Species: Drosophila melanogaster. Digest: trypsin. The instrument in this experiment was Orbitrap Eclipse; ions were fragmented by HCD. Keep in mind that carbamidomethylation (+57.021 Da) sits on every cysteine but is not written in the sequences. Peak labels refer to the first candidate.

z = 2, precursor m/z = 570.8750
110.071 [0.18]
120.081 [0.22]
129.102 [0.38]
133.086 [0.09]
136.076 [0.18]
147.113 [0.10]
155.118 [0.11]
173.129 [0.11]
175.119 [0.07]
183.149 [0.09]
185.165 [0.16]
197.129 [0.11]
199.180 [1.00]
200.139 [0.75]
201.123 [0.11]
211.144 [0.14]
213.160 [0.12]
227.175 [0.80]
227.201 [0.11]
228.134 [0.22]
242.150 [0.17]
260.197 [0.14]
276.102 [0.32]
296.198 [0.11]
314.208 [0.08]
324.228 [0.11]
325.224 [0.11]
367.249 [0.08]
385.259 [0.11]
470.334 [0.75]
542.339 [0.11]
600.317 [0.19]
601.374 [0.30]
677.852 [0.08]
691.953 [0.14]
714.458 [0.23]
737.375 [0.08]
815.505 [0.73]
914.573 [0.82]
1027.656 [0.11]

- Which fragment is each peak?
  147.113 = y1 | 260.197 = y2 | 470.334 = y4 | 601.374 = y5 | 714.458 = y6 | 815.505 = y7 | 914.573 = y8 | 1027.656 = y9 | 227.175 = b2 | 129.102 = y1-H2O | 199.180 = a2 | 173.129 = internal VT-CO | 183.149 = internal PI-CO | 185.165 = internal LV-CO | 201.123 = internal VT | 211.144 = internal PI | 213.160 = internal LV | 296.198 = internal LVT-H2O | 314.208 = internal LVT | 324.228 = internal PIL

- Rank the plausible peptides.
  {"ILVTLMPILK": "confident"}

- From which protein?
  Nuclear pore membrane glycoprotein 210 (Gp210, A1Z6H7), residues 1348 to 1357.

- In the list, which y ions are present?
  y1, y2, y4, y5, y6, y7, y8 and y9.